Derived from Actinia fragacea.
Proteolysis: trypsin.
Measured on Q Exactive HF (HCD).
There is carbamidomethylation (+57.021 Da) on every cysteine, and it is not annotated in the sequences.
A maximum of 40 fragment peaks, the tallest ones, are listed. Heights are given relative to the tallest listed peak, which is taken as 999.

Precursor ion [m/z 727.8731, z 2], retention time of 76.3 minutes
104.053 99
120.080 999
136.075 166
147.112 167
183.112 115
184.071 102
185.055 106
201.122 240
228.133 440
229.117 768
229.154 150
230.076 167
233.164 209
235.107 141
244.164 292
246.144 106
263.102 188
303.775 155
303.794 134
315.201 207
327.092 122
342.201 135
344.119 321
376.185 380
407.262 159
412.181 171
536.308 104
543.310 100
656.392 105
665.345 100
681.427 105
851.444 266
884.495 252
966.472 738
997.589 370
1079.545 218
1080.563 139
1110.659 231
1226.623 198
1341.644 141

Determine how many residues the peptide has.
12 amino acid residues.

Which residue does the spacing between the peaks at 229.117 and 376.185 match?
The residue mass of phenylalanine (F) is 147.068, which matches the gap of 147.068.

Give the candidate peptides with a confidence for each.
IDFLDSVEEFIK - 99%

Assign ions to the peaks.
120.080: immonium F, 147.112: y1, 201.122: a2, 229.117: b2, 235.107: DF-CO internal, 263.102: DF internal, 376.185: b3, 407.262: y3, 536.308: y4, 665.345: y5, 851.444: y7, 966.472: y8, 1079.545: y9, 1226.623: y10, 1341.644: y11

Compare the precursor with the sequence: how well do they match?
Theoretical m/z = 727.8743, thus error = -1.7 ppm.